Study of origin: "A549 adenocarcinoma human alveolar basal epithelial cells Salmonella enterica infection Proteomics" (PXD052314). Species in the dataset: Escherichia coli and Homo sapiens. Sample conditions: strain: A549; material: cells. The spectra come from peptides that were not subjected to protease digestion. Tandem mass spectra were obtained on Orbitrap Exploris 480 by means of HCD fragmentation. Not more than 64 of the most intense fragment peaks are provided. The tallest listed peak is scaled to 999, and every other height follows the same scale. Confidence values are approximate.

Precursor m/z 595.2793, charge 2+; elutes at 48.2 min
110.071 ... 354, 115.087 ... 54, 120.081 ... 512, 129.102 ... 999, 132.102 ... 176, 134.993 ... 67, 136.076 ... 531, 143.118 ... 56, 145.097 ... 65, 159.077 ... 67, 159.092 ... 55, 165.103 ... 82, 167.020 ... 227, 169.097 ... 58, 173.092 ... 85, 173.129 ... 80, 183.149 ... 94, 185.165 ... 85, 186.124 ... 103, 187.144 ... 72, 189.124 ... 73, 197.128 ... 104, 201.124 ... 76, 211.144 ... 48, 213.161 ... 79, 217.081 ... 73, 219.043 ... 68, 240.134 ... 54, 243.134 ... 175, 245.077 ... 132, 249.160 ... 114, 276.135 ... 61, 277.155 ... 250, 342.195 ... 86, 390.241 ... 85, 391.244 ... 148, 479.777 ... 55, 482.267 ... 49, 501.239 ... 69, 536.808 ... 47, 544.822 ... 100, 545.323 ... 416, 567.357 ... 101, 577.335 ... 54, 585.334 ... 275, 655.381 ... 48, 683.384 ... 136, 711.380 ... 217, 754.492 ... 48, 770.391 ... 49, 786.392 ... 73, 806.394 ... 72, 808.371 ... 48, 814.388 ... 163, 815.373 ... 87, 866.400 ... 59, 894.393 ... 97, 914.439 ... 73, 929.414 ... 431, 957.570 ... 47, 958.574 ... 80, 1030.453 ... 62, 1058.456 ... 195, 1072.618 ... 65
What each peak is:
132.10	y1
159.08	b2
501.24	b5
711.38	b7
814.39	b8
929.41	b9
1058.46	b10
243.13	y2-H2O
683.38	a7
786.39	a8
Likeliest peptide: GTREGPLCDEL [99%]
Modified residues: none
Calculated monoisotopic mass: 1188.5445 Da
Error: -0.4 ppm
Bonds covered: 6 of 10
Taxon: Homo sapiens
Measured neutral mass: 1188.544 Da
Order not fixed by the main ion series: G1-T2, R3-G5, P6-L7